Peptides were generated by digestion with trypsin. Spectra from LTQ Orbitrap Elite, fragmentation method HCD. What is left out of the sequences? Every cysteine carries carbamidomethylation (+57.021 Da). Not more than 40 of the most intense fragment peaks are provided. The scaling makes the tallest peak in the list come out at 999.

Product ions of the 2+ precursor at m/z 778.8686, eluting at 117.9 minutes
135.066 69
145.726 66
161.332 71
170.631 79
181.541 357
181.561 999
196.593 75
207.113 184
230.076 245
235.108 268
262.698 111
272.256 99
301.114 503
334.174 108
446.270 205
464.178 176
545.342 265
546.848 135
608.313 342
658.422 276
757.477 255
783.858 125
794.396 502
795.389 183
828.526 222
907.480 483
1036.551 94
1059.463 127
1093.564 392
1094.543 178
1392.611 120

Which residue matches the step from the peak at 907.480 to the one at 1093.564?
Here the gap is 186.084, a match for tryptophan (W) with its residue mass of 186.079.

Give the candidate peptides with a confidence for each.
1) DNAYWLWTFQGR (prob. 0.99)

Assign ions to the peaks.
mz,ion
230.08,b2
301.11,b3
464.18,b4
608.31,y5
794.40,y6
907.48,y7
1093.56,y8

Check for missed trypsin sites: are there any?
No missed cleavages.

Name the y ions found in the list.
y5, y6, y7 and y8.